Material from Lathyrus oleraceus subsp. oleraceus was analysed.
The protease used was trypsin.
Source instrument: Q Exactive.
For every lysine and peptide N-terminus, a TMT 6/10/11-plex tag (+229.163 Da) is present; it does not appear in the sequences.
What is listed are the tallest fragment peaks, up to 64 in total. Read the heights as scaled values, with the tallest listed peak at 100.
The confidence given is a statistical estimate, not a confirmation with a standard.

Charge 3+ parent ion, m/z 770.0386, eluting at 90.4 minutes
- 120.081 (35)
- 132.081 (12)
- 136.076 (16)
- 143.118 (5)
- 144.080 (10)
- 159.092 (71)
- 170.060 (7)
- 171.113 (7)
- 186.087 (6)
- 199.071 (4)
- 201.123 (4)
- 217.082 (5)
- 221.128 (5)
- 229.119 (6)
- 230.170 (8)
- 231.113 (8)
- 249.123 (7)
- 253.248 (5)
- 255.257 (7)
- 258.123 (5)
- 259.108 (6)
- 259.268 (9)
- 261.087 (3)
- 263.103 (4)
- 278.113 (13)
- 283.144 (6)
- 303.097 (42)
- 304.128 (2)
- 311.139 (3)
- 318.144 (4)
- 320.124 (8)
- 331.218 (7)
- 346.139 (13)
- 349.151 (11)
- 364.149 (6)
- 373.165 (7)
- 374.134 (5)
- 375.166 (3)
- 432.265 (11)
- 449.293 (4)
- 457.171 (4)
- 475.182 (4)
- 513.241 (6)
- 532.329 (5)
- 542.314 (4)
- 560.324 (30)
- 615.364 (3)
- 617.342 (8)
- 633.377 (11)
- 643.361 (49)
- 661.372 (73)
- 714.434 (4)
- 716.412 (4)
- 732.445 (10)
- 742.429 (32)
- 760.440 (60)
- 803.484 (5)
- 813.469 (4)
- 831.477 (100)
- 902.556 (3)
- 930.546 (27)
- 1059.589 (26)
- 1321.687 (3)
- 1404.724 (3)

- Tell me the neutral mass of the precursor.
  2307.094 Da, where the mass equals 3 times (m/z − 1.00728).

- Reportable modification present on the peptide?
  Negative.

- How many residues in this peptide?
  18 amino acid residues.

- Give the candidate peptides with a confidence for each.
  TTQTVAVEFDTFYNAAWD
Estimated confidence: high

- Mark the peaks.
  120.081: imm F, 136.076: imm Y, 143.118: internal VA-CO, 159.092: imm W, 171.113: internal VA, 186.087: internal NA, 199.071: internal DT-H2O, 201.123: internal TV, 217.082: internal DT, 221.128: internal TF-CO, 229.119: internal VE, 230.170: whole tag, 231.113: internal TF-H2O, 249.123: internal TF, 258.123: internal AW, 263.103: internal FD, 278.113: internal YN, 283.144: internal FY-CO, 311.139: internal FY, 320.124: y2, 331.218: b1, 346.139: internal FDT-H2O, 349.151: internal YNA, 364.149: internal FDT, 432.265: b2, 532.329: a3, 542.314: b3-H2O, 560.324: b3, 633.377: a4, 643.361: b4-H2O, 661.372: b4, 732.445: a5, 742.429: b5-H2O, 760.440: b5, 803.484: a6, 813.469: b6-H2O, 831.477: b6, 902.556: a7, 930.546: b7, 1059.589: b8, 1321.687: b10, 1404.724: b11-H2O

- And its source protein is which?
  Lectin (LECA, P02867, Pisum sativum), residues 142 to 159; the same sequence is also encoded elsewhere (other genes: 1).

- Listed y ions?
  y2.

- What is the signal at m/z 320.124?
  m/z 320.124 corresponds to y2, i.e. the last 2 residues (WD), charge 1+.